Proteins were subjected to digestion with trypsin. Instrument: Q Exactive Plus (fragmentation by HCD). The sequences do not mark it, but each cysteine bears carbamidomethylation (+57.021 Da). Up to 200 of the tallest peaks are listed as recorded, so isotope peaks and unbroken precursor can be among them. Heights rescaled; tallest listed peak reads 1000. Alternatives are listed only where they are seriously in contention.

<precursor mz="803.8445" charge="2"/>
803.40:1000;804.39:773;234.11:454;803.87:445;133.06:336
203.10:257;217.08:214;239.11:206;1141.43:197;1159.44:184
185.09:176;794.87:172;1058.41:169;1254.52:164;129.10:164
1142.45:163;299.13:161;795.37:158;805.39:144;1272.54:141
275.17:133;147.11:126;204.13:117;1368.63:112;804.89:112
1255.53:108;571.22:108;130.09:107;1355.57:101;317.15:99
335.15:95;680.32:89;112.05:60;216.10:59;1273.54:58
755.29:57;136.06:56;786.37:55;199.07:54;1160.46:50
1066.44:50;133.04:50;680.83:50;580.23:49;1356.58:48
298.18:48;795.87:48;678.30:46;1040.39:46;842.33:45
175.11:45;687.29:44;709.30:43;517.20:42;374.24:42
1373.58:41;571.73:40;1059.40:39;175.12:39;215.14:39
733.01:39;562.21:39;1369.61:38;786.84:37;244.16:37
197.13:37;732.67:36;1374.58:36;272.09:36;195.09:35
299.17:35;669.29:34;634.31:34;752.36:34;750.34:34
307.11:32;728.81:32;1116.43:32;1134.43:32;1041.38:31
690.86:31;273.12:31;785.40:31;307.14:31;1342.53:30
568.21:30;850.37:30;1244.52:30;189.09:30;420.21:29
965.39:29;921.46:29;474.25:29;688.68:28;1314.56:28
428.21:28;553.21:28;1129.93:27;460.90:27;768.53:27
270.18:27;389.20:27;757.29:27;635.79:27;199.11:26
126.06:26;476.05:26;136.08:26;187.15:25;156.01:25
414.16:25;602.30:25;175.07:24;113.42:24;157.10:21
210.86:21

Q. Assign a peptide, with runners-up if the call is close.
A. DTSQAHDSSETLTTN
Match confidence: almost certain
Other candidates: none in contention

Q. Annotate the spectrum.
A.
133.06 y1
175.07 int(SS)
175.11 int(TT-28)
185.09 int(TT-18)
187.15 int(TL-28)
189.09 a2
197.13 int(TL-18)
199.07 b2-18
203.10 int(TT)
215.14 int(TL)
216.10 y2-18
217.08 b2
234.11 y2
317.15 y3-18
335.15 y3
414.16 b4-18
571.22 b11-18^2+
571.73 b11-18^2+ 13C
580.23 b11^2+
678.30 b13-18^2+
687.29 b13^2+
728.81 b14-18^2+
755.29 b7
842.33 b8
1040.39 b10-18
1058.41 b10
1059.40 b10 13C
1141.43 b11-18
1159.44 b11
1254.52 b12-18
1255.53 b12-18 13C
1272.54 b12
1273.54 b12 13C
1355.57 b13-18
1356.58 b13-18 13C
1373.58 b13
1374.58 b13 13C

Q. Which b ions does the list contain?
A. b2, b7, b8, b10, b11, b12 and b13.